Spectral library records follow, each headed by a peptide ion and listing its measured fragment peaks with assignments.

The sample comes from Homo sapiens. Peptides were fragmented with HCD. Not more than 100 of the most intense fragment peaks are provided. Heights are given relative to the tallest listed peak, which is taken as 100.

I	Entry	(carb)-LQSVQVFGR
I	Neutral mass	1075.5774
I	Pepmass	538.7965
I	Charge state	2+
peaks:
84.045 = 19.6 immonium Q-NH3
84.081 = 11.6
86.097 = 100.0 immonium L/I
88.086 = 5.0
101.071 = 65.7 immonium Q
120.081 = 27.1 immonium F
129.102 = 69.5 a1
130.065 = 5.6
131.118 = 11.8
136.076 = 8.1
157.097 = 25.9 b1
158.093 = 5.8 y1-NH3
159.092 = 23.5
174.123 = 5.7
175.119 = 28.2 y1
180.437 = 5.5
198.087 = 24.9
228.135 = 6.9 int VQ
232.141 = 10.9 y2
234.721 = 5.5
242.149 = 28.7
252.132 = 5.1
285.154 = 8.1 b2
298.135 = 5.2
299.061 = 12.2
301.060 = 21.9
311.172 = 7.1
315.164 = 19.7 int QSV
354.176 = 29.6 b3-H2O
379.208 = 28.0 y3
383.033 = 5.2
418.034 = 7.2
443.240 = 5.6
451.745 = 10.1 y8-H2O^2
478.276 = 20.3 y4
588.335 = 6.0
606.335 = 56.8 y5
705.399 = 25.6 y6
759.384 = 5.9
792.432 = 73.1 y7
920.470 = 6.4
1026.400 = 5.6
Probability correct: 0.99

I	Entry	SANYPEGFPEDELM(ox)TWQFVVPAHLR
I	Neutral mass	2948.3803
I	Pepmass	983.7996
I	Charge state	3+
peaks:
120.081 = 4.8 immonium F
131.081 = 5.9 a2
136.076 = 5.8 immonium Y
159.077 = 14.9 b2
163.060 = 2.4
174.066 = 11.7
175.119 = 14.3 y1
204.086 = 4.9
227.102 = 5.3 int PE
233.093 = 2.3
242.150 = 2.3
245.125 = 6.8 a3
250.119 = 21.5 int NY-CO
273.119 = 53.7 b3
278.115 = 5.2 int NY
284.122 = 8.3 int PEG
288.203 = 12.6 y2
297.180 = 2.7 y5^2
303.109 = 4.6
330.119 = 5.6
335.136 = 6.2
342.131 = 2.4 int PED
352.162 = 6.4
375.235 = 2.0
380.156 = 20.8
391.161 = 10.0
403.195 = 9.4
408.187 = 24.8 a4
408.236 = 2.0 y3-NH3
418.174 = 2.4 b4-H2O
425.262 = 6.7 y3
431.190 = 7.1 int PEGF
432.200 = 2.3
436.183 = 22.0 b4
471.170 = 3.0 int PEDE
496.299 = 2.2 y4
511.196 = 46.8
555.361 = 30.4
565.204 = 2.3
582.234 = 9.6
584.254 = 5.6 int PEDEL
593.352 = 100.0 y5
594.253 = 2.0
642.393 = 24.0
692.419 = 34.8 y6
770.451 = 8.5
772.319 = 6.3
791.489 = 19.0 y7
798.330 = 2.2
838.740 = 2.7
841.490 = 7.8
848.360 = 2.1 b8-H2O
866.363 = 2.1 b8
883.343 = 4.7
900.375 = 5.0
927.440 = 2.3
938.559 = 22.2 y8
956.514 = 7.6
977.463 = 2.7
1014.435 = 2.8
1033.009 = 2.1
1042.015 = 18.3
1043.003 = 19.3
1045.550 = 2.3
1066.625 = 11.2 y9
1067.608 = 5.0
1084.558 = 2.5
1107.034 = 2.0
1117.535 = 2.0
1127.495 = 5.6
1144.052 = 5.7
1145.486 = 2.9
1199.607 = 5.5
1200.587 = 2.9
1204.267 = 2.6
1209.067 = 2.1
1248.575 = 5.2
1249.096 = 5.9 y21-NH3^2
1249.574 = 5.6
1250.635 = 5.2
1257.113 = 43.0
1267.677 = 12.5
1269.656 = 2.1
1339.121 = 2.9
1368.720 = 13.4
1391.648 = 2.4
1436.616 = 2.3
1437.648 = 2.0
1438.629 = 2.0
1491.651 = 4.3
1493.619 = 8.1
1494.612 = 8.4
1499.770 = 2.9
1500.757 = 4.7
1604.636 = 2.4
1614.751 = 2.0
1741.881 = 2.5
1821.790 = 4.9
1921.828 = 2.3
2082.992 = 2.9
Probability correct: 0.99

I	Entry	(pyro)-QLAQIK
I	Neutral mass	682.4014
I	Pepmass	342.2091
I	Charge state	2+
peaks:
129.066 = 3.2
129.103 = 43.2 y1-H2O
130.087 = 35.8 y1-NH3
141.066 = 2.3
147.113 = 42.9 y1
183.077 = 2.9
196.145 = 64.1
197.129 = 31.9 a2
198.123 = 5.3
200.103 = 21.5
212.122 = 3.1
224.140 = 33.3
225.124 = 5.8 b2
242.186 = 4.2 y2-H2O
246.153 = 2.8
257.983 = 1.8
260.197 = 33.6 y2
268.166 = 4.4 a3
277.166 = 1.1
282.978 = 5.1
284.010 = 1.1
288.203 = 2.4
293.172 = 6.8
295.177 = 31.0
296.161 = 5.7 b3
296.185 = 1.7
301.141 = 2.0
312.203 = 14.3
313.183 = 8.6
314.191 = 1.1
315.178 = 6.7
315.214 = 1.2
322.187 = 1.2
344.977 = 4.4
370.245 = 6.0 y3-H2O
371.230 = 14.6 y3-NH3
388.257 = 5.1 y3
395.241 = 16.3
423.236 = 100.0
442.264 = 4.2 y4-NH3
459.293 = 44.2 y4
488.282 = 4.0
491.298 = 1.1
508.327 = 11.7
509.324 = 6.1
517.297 = 1.2
518.304 = 2.0
519.296 = 1.9 b5-H2O
536.321 = 12.6
554.331 = 4.5
572.378 = 3.0 y5
585.337 = 3.1
Probability correct: 0.95

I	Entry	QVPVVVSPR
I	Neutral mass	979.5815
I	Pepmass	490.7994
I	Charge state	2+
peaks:
110.072 = 4.3
120.081 = 2.5
129.067 = 1.7
129.103 = 6.2
130.087 = 1.6
133.087 = 11.4
136.076 = 7.5
138.092 = 5.0
147.113 = 2.4
150.005 = 2.6
155.118 = 7.0
158.093 = 1.2 y1-NH3
169.134 = 30.5 int VP-CO
171.150 = 1.3
173.130 = 2.6
175.120 = 6.3 y1
177.113 = 2.0
179.170 = 1.0
182.115 = 2.1
182.130 = 36.3
183.098 = 1.7
183.114 = 34.1
183.131 = 2.1
197.130 = 19.9 int VP
200.140 = 36.1 a2
210.125 = 12.8 b2-H2O
211.108 = 2.3 b2-NH3
228.135 = 9.9 b2
232.140 = 1.0
233.114 = 4.3
239.090 = 9.1
241.082 = 2.0
248.160 = 1.5
249.073 = 5.5
255.146 = 5.8 y2-NH3
259.095 = 2.1
268.201 = 1.2
272.173 = 4.3 y2
285.105 = 1.0
288.205 = 1.4
296.198 = 9.8 int VPV
308.161 = 6.3 b3-NH3
325.188 = 2.2 b3
359.205 = 12.1 y3
361.246 = 2.1
367.272 = 1.4
368.961 = 2.1
377.236 = 4.6 y7^2
379.236 = 2.1
386.973 = 1.7
407.229 = 2.2 b4-NH3
458.274 = 22.2 y4
557.343 = 47.8 y5
571.385 = 2.4
585.374 = 1.4
597.262 = 1.5
656.411 = 9.0 y6
685.424 = 5.7
698.454 = 1.7
753.465 = 100.0 y7
916.762 = 1.3
Probability correct: 0.99